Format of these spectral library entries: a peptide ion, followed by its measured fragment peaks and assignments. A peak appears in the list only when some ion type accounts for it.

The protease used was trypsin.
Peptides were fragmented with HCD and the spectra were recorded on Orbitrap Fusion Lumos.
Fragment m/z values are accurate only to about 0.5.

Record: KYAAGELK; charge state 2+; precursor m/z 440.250
242.2 ... 5 (y2-H2O)
260.2 ... 41 (y2)
274.2 ... 5 (b2-H2O)
275.2 ... 7 (b2-NH3)
292.2 ... 5 (b2)
346.2 ... 3 (b3-NH3)
363.2 ... 6 (b3)
371.3 ... 7 (y3-H2O)
446.3 ... 12 (y4)
447.3 ... 4 (y4 M+1)
474.3 ... 5 (b5-NH3)
517.4 ... 21 (y5)
518.4 ... 7 (y5 M+1)
588.4 ... 75 (y6)
589.4 ... 29 (y6 M+1)
592.3 ... 4 (a6)
602.3 ... 4 (b6-H2O)
603.3 ... 9 (b6-NH3)
604.2 ... 3 (b6-NH3 M+1)
620.4 ... 18 (b6)
705.5 ... 5 (a7)
716.4 ... 3 (b7-NH3)
733.4 ... 9 (b7)
751.5 ... 100 (y7)
752.5 ... 46 (y7 M+1)
ID confidence: 0.99

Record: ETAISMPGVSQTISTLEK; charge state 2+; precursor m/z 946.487
213.1 ... 12 (b2-H2O)
284.1 ... 20 (b3-H2O)
302.1 ... 20 (b3)
371.2 ... 11 (y3-H2O)
387.2 ... 7 (a4)
389.2 ... 8 (y3)
397.2 ... 7 (b4-H2O)
415.2 ... 6 (b4)
484.2 ... 33 (b5-H2O)
485.2 ... 12 (b5-H2O M+1)
490.2 ... 6 (y4)
502.2 ... 19 (b5)
503.2 ... 7 (b5 M+1)
577.3 ... 16 (y5)
630.6 ... 23 (y12^2)
690.6 ... 7 (y6)
791.5 ... 10 (y7)
902.5 ... 5 (y8-NH3)
1006.6 ... 22 (y9)
1007.5 ... 13 (y9 M+1)
1162.7 ... 7 (y11)
1241.8 ... 8 (y12-H2O)
1259.7 ... 100 (y12)
1260.7 ... 69 (y12 M+1)
1390.7 ... 11 (y13)
1391.8 ... 8 (y13 M+1)
1477.8 ... 22 (y14)
1478.8 ... 20 (y14 M+1)
ID confidence: 0.99

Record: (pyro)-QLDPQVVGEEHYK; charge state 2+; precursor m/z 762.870
197.1 ... 4 (a2)
225.3 ... 5 (b2)
310.2 ... 9 (y2)
340.2 ... 4 (b3)
437.3 ... 7 (b4)
447.3 ... 16 (y3)
448.3 ... 3 (y3 M+1)
547.2 ... 4 (b5-H2O)
565.3 ... 39 (b5)
566.3 ... 11 (b5 M+1)
593.5 ... 69 (y10^2)
636.4 ... 8 (a6)
664.4 ... 27 (b6)
665.4 ... 6 (b6 M+1)
687.4 ... 4 (y5-H2O)
705.4 ... 6 (y5)
744.5 ... 9 (y6-H2O)
843.4 ... 5 (y7-H2O)
861.5 ... 100 (y7)
862.4 ... 36 (y7 M+1)
960.5 ... 51 (y8)
961.5 ... 24 (y8 M+1)
1071.5 ... 14 (y9-NH3)
1072.6 ... 5 (y9-NH3 M+1)
1088.6 ... 8 (y9)
1089.6 ... 5 (y9 M+1)
1185.7 ... 8 (y10)
1186.6 ... 5 (y10 M+1)
ID confidence: 0.99

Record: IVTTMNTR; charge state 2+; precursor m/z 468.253
175.2 ... 3 (y1)
185.2 ... 35 (a2)
213.2 ... 13 (b2)
286.2 ... 3 (a3)
373.2 ... 3 (y3-NH3)
390.3 ... 3 (y3)
521.3 ... 9 (y4)
522.3 ... 3 (y4 M+1)
622.4 ... 15 (y5)
623.4 ... 4 (y5 M+1)
723.4 ... 100 (y6)
724.4 ... 39 (y6 M+1)
804.5 ... 4 (y7-H2O)
805.4 ... 6 (y7-NH3)
806.4 ... 3 (y7-NH3 M+1)
822.5 ... 15 (y7)
823.5 ... 6 (y7 M+1)
ID confidence: 0.99

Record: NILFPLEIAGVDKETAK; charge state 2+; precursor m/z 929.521
200.3 ... 31 (a2)
228.2 ... 48 (b2)
313.3 ... 6 (a3)
341.3 ... 61 (b3)
488.4 ... 8 (b4)
576.4 ... 11 (y5)
686.2 ... 42 (y13^2)
691.5 ... 9 (y6)
759.7 ... 22 (y14^2)
847.5 ... 17 (y8)
848.5 ... 9 (y8 M+1)
918.6 ... 21 (y9)
919.6 ... 10 (y9 M+1)
1031.7 ... 15 (y10)
1032.7 ... 8 (y10 M+1)
1160.7 ... 12 (y11)
1161.7 ... 8 (y11 M+1)
1273.8 ... 7 (y12)
1274.8 ... 5 (y12 M+1)
1352.8 ... 7 (y13-H2O)
1370.9 ... 100 (y13)
1371.8 ... 80 (y13 M+1)
1517.9 ... 21 (y14)
1518.9 ... 19 (y14 M+1)
1630.9 ... 8 (y15)
1632.0 ... 8 (y15 M+1)
ID confidence: 0.99

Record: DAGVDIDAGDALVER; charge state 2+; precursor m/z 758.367
175.1 ... 27 (y1)
187.1 ... 44 (b2)
244.1 ... 56 (b3)
304.2 ... 20 (y2)
343.2 ... 17 (b4)
458.2 ... 29 (b5)
543.3 ... 16 (a6)
587.4 ... 18 (y5 or y11^2)
636.8 ... 30 (y12^2)
749.6 ... 58 (parent-H2O^2)
830.4 ... 45 (y8)
928.4 ... 25 (y9-NH3)
945.5 ... 78 (y9)
946.5 ... 31 (y9 M+1)
1173.6 ... 100 (y11)
1174.6 ... 26 (y11 M+1)
1272.6 ... 22 (y12)
ID confidence: 0.99